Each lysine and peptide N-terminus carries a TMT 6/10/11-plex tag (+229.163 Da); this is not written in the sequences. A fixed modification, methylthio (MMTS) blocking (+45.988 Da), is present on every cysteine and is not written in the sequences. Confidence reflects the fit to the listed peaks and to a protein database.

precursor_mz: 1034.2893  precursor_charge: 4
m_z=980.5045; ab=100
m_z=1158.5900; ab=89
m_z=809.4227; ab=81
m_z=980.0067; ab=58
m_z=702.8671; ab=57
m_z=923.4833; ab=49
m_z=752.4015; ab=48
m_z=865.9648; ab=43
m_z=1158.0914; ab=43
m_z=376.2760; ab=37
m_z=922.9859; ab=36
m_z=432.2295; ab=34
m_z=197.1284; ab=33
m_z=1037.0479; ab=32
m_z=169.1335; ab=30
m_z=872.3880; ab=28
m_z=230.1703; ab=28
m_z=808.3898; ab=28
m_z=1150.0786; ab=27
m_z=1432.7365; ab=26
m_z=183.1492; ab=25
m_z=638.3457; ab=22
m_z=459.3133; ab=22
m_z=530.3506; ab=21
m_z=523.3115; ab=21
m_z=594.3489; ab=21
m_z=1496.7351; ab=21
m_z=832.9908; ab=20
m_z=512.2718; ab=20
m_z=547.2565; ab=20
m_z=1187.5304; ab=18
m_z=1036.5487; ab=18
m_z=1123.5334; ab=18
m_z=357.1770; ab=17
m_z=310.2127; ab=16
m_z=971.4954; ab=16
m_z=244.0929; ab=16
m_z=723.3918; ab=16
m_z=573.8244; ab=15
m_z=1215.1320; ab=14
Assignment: SN[Deamidated]DKELEEVNLNNIQDIPIPVLSDLCEAM[Oxidation]K, probability 0.95
Molecular formula: C169[13C]12H300N39[15N]3O60S3 | Calculated mass: 4133.1191 Da | Precursor mass error: +2.2 ppm
Marked peaks:
m_z=980.5045; ab=100; annotation=b13++ isotope
m_z=1158.5900; ab=89; annotation=b16++ isotope
m_z=809.4227; ab=81; annotation=b10++
m_z=980.0067; ab=58; annotation=b13++
m_z=702.8671; ab=57; annotation=b8++
m_z=923.4833; ab=49; annotation=b12++ isotope
m_z=752.4015; ab=48; annotation=b9++
m_z=865.9648; ab=43; annotation=b11++
m_z=1158.0914; ab=43; annotation=b16++
m_z=376.2760; ab=37; annotation=y1+
m_z=922.9859; ab=36; annotation=b12++
m_z=432.2295; ab=34; annotation=b2+
m_z=197.1284; ab=33; annotation=internal PV
m_z=1037.0479; ab=32; annotation=b14++ isotope
m_z=169.1335; ab=30; annotation=internal PV-CO
m_z=872.3880; ab=28; annotation=y5+
m_z=230.1703; ab=28; annotation=intact tag
m_z=808.3898; ab=28; annotation=y5-CH4SO+
m_z=1150.0786; ab=27; annotation=unassigned
m_z=1432.7365; ab=26; annotation=y11-CH4SO+
m_z=183.1492; ab=25; annotation=unassigned
m_z=638.3457; ab=22; annotation=b7++
m_z=459.3133; ab=22; annotation=y2-CH4SO+
m_z=530.3506; ab=21; annotation=y3-CH4SO+
m_z=523.3115; ab=21; annotation=y2+
m_z=594.3489; ab=21; annotation=y3+
m_z=1496.7351; ab=21; annotation=y11+
m_z=832.9908; ab=20; annotation=unassigned
m_z=512.2718; ab=20; annotation=internal PVLSD
m_z=547.2565; ab=20; annotation=b3+
m_z=1187.5304; ab=18; annotation=y8+
m_z=1036.5487; ab=18; annotation=b14++
m_z=1123.5334; ab=18; annotation=y8-CH4SO+
m_z=357.1770; ab=17; annotation=internal IQD
m_z=310.2127; ab=16; annotation=internal IPV
m_z=971.4954; ab=16; annotation=b13-NH3++
m_z=244.0929; ab=16; annotation=internal QD
m_z=723.3918; ab=16; annotation=y4+
m_z=573.8244; ab=15; annotation=b6++
m_z=1215.1320; ab=14; annotation=unassigned

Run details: The origin of the sample is Mus musculus. Sample conditions: strain: C57BL/6J; material: quadriceps muscle; extract: TiO2 phosphopeptide enrichment (acetyl-lysine flow-through); sex: male; mixed groups: young, aged, aged + Corylin, pooled reference. Enzyme used for proteolysis: trypsin. Note that the instrument was Orbitrap Fusion Lumos.